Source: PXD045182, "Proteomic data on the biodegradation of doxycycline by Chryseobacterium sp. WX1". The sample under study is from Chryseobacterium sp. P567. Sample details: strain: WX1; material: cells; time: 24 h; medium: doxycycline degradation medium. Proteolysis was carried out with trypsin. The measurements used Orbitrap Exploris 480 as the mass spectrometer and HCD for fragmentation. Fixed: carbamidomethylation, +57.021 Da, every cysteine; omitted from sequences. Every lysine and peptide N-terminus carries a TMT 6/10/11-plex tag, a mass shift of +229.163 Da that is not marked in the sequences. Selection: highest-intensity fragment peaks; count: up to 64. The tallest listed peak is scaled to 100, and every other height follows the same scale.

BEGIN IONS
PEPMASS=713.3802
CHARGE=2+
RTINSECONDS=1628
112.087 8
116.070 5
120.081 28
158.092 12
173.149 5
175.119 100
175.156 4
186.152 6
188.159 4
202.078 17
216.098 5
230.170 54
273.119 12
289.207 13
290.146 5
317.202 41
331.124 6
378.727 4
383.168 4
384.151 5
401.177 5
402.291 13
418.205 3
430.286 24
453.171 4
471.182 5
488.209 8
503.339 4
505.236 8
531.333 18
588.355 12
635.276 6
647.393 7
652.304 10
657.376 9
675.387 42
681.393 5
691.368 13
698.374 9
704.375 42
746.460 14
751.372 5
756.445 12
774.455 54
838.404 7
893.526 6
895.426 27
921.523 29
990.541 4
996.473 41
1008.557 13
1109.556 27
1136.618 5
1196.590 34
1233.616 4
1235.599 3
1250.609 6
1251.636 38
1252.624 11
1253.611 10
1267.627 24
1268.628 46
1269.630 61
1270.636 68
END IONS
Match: SLTGSVFSQDR
Estimated confidence: near certain
Close rivals: none
Modified residues: only the fixed ones
Chemical formula: C58[13C]4H101N16[15N]O21
Monoisotopic mass: 1424.7462 Da
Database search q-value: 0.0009
Measured neutral mass: 1424.746 Da
Specificity: one end was not made by the enzyme
Residues whose order the peaks leave open: none
Explained peaks:
mz,ion
112.087,immonium R-NH3
120.081,immonium F
158.092,y1-NH3
175.119,y1
216.098,internal-SQ
230.170,whole tag
273.119,y2-NH3
289.207,a1
290.146,y2
317.202,b1
331.124,internal-SQD
401.177,y3-NH3
402.291,a2
418.205,y3
430.286,b2
488.209,y4-NH3
503.339,a3
505.236,y4
531.333,b3
588.355,b4
635.276,y5-NH3
647.393,a5
652.304,y5
657.376,b5-H2O
675.387,b5
704.375,p-H2O²⁺
746.460,a6
751.372,y6
756.445,b6-H2O
774.455,b6
838.404,y7
893.526,a7
895.426,y8
921.523,b7
990.541,b8-H2O
996.473,y9
1008.557,b8
1109.556,y10
1136.618,b9
1251.636,b10